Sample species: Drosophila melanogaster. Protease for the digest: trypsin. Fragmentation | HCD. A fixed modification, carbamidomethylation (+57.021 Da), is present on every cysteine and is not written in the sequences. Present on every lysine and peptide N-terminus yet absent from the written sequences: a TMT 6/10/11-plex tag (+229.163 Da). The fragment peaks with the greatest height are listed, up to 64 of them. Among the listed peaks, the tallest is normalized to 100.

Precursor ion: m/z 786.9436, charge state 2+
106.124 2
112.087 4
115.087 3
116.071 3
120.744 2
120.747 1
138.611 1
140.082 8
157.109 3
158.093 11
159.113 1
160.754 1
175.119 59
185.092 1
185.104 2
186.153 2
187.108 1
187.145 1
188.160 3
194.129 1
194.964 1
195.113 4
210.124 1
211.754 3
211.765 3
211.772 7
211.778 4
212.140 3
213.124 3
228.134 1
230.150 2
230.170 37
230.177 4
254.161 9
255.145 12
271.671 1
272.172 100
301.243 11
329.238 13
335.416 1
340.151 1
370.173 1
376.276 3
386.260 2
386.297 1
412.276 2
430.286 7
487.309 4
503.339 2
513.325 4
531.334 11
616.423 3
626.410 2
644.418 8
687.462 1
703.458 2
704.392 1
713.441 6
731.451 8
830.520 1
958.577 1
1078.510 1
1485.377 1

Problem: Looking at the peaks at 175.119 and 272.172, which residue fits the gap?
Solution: Gap: 97.053 | Match: proline (P) | Residue mass: 97.053

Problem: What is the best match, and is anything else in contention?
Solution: VTTLSVQIDDPR
Estimated probability: 99%

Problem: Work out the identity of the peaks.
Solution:
- 272.17: y2+
- 175.12: y1+
- 230.17: intact tag
- 329.24: b1+
- 255.15: y2-NH3+
- 531.33: b3+
- 158.09: y1-NH3+
- 301.24: a1+
- 254.16: y2-H2O+
- 731.45: b5+
- 644.42: b4+
- 430.29: b2+
- 713.44: b5-H2O+
- 112.09: immonium R-NH3
- 513.33: b3-H2O+
- 616.42: a4+
- 157.11: y1-H2O+
- 626.41: b4-H2O+
- 703.46: a5+
- 503.34: a3+
- 412.28: b2-H2O+
- 187.11: int SV
- 159.11: int SV-CO
- 830.52: b6+
- 370.17: y3-NH3+
- 958.58: b7+
- 228.13: int VQ

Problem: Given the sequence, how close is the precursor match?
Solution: Calculated m/z 786.9434 implies an error of +0.3 ppm.

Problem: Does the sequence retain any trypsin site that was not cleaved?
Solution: None.

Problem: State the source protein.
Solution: Dipeptidase B, isoform A (Dip-B, Q9VFQ9), residues 145 to 156.

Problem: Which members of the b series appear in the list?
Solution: b1, b2, b3, b4, b5, b6 and b7.